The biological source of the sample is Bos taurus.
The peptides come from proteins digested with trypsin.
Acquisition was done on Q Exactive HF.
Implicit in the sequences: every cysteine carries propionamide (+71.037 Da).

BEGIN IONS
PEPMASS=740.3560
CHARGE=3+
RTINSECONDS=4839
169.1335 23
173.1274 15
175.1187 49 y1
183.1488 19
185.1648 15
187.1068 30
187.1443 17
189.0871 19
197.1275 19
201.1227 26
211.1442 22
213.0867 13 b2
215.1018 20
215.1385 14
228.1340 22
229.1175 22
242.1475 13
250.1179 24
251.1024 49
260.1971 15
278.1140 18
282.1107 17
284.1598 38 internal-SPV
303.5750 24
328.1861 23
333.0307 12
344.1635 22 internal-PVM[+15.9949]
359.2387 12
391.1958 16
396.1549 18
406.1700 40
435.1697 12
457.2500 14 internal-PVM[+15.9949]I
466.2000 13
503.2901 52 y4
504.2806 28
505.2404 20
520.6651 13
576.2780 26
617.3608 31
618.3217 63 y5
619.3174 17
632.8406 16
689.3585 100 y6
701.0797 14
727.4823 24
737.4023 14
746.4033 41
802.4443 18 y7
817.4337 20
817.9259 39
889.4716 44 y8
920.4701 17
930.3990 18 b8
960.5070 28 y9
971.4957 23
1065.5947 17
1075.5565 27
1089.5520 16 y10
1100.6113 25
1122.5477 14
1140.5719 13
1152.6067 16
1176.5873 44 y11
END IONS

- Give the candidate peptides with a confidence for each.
  PDCSPVM[+15.9949]ILSEASLADLNTR
Estimated confidence: 98%
Could also be: none in contention